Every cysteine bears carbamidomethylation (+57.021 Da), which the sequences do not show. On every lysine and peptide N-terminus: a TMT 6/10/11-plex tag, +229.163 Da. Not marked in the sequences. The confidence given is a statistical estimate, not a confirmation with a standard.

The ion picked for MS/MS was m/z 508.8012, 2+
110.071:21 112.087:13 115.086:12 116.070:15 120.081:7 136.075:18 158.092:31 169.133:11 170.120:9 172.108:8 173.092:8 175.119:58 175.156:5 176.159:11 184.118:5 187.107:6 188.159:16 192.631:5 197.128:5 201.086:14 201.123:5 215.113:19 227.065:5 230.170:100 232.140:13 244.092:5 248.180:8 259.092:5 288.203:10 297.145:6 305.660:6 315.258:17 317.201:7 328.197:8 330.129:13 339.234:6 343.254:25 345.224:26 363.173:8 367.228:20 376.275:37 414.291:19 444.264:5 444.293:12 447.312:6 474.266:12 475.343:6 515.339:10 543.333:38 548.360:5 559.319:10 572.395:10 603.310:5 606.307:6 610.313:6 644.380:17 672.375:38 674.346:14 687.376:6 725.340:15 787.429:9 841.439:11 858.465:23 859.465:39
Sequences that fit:
1) LAEELGR	0.85
PTMs: only the fixed ones; Chemical formula: C41[13C]4H78N11[15N]O14; Theoretical neutral mass: 1015.5865 Da; Precursor error: +1.3 ppm; Explained intensity: 50%; Backbone bonds with an ion: 6 of 6; Precursor neutral mass: 1015.588 Da; Residues the ladder does not order: none
Annotation:
- 175.119: y1
- 232.140: y2
- 345.224: y3
- 474.266: y4
- 603.310: y5
- 674.346: y6
- 343.254: b1
- 414.291: b2
- 543.333: b3
- 672.375: b4
- 158.092: y1-NH3
- 215.113: y2-NH3
- 328.197: y3-NH3
- 315.258: a1
- 515.339: a3
- 644.380: a4
- 330.129: internal-AEE
- 112.087: imm R-NH3
- 230.170: intact tag

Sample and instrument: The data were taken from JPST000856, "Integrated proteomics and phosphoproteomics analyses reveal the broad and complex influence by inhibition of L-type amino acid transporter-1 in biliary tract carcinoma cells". The sample material stems from Homo sapiens. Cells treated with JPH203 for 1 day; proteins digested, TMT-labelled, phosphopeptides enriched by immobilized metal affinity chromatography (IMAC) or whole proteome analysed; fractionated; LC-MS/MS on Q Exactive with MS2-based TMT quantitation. Conditions of this sample: strain: KKU-213; material: biliary tract cancer cells; extract: whole proteome. Enzyme used for proteolysis: trypsin. These spectra were measured on Q Exactive.